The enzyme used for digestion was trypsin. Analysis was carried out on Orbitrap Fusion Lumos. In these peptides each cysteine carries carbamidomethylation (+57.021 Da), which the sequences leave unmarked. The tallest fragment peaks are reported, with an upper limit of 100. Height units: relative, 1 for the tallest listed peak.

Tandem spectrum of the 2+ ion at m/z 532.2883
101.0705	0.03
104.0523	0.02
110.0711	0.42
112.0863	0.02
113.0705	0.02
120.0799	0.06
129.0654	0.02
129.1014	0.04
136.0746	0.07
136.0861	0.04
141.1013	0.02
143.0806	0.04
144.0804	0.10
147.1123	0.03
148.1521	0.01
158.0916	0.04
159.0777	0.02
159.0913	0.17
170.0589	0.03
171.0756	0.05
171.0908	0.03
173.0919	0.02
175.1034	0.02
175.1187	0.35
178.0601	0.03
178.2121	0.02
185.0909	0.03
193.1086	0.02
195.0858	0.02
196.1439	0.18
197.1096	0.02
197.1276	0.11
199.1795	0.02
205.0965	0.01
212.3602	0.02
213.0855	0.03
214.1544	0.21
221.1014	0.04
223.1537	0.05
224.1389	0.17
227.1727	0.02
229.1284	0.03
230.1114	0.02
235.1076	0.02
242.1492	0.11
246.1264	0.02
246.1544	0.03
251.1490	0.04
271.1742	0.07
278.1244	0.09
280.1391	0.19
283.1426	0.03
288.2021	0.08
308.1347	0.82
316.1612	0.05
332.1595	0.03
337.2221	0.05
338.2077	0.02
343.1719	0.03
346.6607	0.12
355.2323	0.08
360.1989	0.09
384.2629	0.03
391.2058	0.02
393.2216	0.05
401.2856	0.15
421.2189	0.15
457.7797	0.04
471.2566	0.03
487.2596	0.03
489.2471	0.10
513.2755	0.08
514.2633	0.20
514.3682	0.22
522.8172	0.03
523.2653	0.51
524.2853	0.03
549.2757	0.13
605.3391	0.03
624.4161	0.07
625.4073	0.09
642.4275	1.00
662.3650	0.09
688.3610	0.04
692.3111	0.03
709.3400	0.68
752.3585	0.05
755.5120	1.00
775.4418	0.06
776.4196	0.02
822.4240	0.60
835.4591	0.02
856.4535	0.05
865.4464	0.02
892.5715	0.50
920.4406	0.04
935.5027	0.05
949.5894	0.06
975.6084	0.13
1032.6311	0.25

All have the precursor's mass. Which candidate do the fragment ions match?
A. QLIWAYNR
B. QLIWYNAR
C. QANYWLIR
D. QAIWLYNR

B

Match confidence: 99%
Peak identities: a1 at 101.0705, R-NH3 immonium at 112.0863, Y immonium at 136.0746, y1-NH3 at 158.0916, W immonium at 159.0913, y1 at 175.1187, a2 at 214.1544, b2-H2O at 224.1389, y2-NH3 at 229.1284, b2 at 242.1492, y2 at 246.1544, b3-H2O at 337.2221, b3-NH3 at 338.2077, y3-NH3 at 343.1719, y5-NH3^2 at 346.6607, b3 at 355.2323, y3 at 360.1989, y4 at 523.2653, b4-NH3 at 524.2853, y5-NH3 at 692.3111, y5 at 709.3400, y6 at 822.4240, y7 at 935.5027